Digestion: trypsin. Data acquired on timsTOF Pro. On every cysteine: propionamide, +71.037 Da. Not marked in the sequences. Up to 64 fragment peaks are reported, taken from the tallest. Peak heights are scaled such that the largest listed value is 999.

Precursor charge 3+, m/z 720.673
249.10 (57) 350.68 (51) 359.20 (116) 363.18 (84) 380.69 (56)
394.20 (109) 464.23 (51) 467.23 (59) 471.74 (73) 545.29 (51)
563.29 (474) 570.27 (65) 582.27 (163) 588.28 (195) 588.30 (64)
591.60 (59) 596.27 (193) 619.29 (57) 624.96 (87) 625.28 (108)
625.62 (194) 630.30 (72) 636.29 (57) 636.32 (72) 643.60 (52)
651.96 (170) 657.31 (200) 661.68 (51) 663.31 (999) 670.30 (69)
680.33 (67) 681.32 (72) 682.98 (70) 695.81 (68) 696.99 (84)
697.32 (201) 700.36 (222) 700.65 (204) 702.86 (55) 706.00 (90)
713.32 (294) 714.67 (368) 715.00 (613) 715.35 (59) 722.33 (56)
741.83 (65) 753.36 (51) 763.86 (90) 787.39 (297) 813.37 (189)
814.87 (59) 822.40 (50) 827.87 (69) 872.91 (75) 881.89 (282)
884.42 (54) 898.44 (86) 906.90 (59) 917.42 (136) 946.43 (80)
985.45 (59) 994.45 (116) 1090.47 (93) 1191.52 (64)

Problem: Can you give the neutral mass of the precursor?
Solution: 2158.997 Da = 3 × (m/z − 1.00728).

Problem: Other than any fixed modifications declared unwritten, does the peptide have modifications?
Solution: No.

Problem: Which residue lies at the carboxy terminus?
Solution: R (arginine).

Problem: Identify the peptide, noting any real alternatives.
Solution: ATPQHTVSFTCESHGFSPR
P(correct): 99%

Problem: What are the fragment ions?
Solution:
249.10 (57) [unassigned] 350.68 (51) [y6++] 359.20 (116) [y3] 363.18 (84) [internal PQH] 380.69 (56) [unassigned]
394.20 (109) [y7++] 464.23 (51) [unassigned] 467.23 (59) [unassigned] 471.74 (73) [unassigned] 545.29 (51) [y5-H2O]
563.29 (474) [y5] 570.27 (65) [unassigned] 582.27 (163) [unassigned] 588.28 (195) [unassigned] 588.30 (64) [unassigned]
591.60 (59) [unassigned] 596.27 (193) [y10++] 619.29 (57) [b6-NH3] 624.96 (87) [unassigned] 625.28 (108) [unassigned]
625.62 (194) [unassigned] 630.30 (72) [unassigned] 636.29 (57) [unassigned] 636.32 (72) [b6] 643.60 (52) [unassigned]
651.96 (170) [unassigned] 657.31 (200) [unassigned] 661.68 (51) [unassigned] 663.31 (999) [y17+++] 670.30 (69) [unassigned]
680.33 (67) [unassigned] 681.32 (72) [unassigned] 682.98 (70) [unassigned] 695.81 (68) [unassigned] 696.99 (84) [y18+++]
697.32 (201) [y18+++ isotope] 700.36 (222) [y6] 700.65 (204) [unassigned] 702.86 (55) [unassigned] 706.00 (90) [unassigned]
713.32 (294) [y12++] 714.67 (368) [precursor-H2O+++] 715.00 (613) [precursor-NH3+++] 715.35 (59) [unassigned] 722.33 (56) [unassigned]
741.83 (65) [unassigned] 753.36 (51) [unassigned] 763.86 (90) [unassigned] 787.39 (297) [y7] 813.37 (189) [y14++]
814.87 (59) [unassigned] 822.40 (50) [b8] 827.87 (69) [b15++] 872.91 (75) [y15-H2O++] 881.89 (282) [y15++]
884.42 (54) [unassigned] 898.44 (86) [unassigned] 906.90 (59) [unassigned] 917.42 (136) [unassigned] 946.43 (80) [unassigned]
985.45 (59) [y17-H2O++] 994.45 (116) [y17++] 1090.47 (93) [y9] 1191.52 (64) [y10]